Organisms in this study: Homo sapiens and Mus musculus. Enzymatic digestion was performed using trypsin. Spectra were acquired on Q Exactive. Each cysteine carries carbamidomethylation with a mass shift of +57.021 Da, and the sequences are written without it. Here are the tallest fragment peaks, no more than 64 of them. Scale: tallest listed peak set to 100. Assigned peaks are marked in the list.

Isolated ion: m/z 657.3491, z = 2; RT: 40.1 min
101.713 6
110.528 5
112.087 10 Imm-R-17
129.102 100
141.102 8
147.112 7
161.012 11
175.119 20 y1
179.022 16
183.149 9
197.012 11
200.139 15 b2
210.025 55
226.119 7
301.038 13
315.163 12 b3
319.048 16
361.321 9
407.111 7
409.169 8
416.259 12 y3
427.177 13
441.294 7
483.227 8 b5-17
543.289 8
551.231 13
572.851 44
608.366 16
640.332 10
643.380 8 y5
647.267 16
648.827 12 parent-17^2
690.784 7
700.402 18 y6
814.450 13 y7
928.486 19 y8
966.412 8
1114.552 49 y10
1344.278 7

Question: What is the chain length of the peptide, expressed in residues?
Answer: Peptide length = 12 residues.

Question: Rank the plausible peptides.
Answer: AKDANNGNLQLR - very high